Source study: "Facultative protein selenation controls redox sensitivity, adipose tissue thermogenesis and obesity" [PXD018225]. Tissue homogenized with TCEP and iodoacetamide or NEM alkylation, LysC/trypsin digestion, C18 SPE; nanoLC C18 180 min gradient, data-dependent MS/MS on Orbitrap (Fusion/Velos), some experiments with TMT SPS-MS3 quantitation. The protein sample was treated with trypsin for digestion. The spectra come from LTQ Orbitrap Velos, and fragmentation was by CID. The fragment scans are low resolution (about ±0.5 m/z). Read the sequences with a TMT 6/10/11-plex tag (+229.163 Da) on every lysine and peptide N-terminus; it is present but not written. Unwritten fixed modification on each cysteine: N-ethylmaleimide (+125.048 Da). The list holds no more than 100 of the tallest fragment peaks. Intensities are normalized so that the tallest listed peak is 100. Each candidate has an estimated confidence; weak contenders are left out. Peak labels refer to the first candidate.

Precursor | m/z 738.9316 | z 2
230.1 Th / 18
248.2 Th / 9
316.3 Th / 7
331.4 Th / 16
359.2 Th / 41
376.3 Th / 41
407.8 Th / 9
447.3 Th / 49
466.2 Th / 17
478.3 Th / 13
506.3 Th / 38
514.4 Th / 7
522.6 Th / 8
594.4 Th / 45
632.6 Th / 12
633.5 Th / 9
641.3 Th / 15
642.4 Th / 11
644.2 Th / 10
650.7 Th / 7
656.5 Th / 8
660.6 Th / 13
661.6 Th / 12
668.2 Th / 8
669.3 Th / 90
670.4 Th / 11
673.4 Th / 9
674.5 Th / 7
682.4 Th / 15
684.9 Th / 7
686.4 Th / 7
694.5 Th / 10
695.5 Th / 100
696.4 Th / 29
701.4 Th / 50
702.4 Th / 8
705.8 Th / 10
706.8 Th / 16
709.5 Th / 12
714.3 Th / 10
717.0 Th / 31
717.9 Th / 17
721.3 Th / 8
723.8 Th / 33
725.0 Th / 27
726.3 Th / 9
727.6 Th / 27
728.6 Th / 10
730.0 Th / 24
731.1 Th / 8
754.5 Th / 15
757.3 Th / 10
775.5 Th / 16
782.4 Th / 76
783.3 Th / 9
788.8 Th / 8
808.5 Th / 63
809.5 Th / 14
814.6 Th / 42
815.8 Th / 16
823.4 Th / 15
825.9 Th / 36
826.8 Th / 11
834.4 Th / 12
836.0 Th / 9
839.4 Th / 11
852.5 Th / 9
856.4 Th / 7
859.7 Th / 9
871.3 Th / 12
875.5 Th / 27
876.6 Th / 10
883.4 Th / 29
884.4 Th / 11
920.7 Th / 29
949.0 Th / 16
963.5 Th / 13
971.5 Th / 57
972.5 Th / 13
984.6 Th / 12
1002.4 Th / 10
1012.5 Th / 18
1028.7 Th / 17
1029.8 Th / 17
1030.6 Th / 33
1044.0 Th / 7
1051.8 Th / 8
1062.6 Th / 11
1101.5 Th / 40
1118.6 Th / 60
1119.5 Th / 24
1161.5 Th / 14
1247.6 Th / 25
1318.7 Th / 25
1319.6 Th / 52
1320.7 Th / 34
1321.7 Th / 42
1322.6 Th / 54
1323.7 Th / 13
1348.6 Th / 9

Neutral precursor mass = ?
Using (m/z − 1.00728) × 2, the mass is 1475.849 Da.

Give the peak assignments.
{"y1": 376.3, "y2": 447.3, "y3": 594.4, "y4": 695.5, "y5": 808.5, "y6": 971.5, "y7": 1118.6, "b1": 359.2, "b2": 506.3, "b3": 669.3, "b4": 782.4, "b5": 883.4, "b6": 1030.6, "b7": 1101.5, "b6-H2O": 1012.5, "a2": 478.3, "a3": 641.3, "a4": 754.5, "p-H2O^2": 730.0, "b3 M+1": 670.4, "y4 M+1": 696.4, "b4 M+1": 783.3, "y5 M+1": 809.5, "b5 M+1": 884.4, "y6 M+1": 972.5, "y7 M+1": 1119.5}

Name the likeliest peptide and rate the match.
{"EFYITFAK": "99%"}

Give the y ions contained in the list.
y1, y2, y3, y4, y5, y6 and y7.

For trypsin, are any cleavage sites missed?
Zero missed sites.

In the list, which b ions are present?
b1, b2, b3, b4, b5, b6 and b7.

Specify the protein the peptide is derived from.
Integral membrane protein GPR180 (Gpr180, Q8BPS4), residues 356 to 363.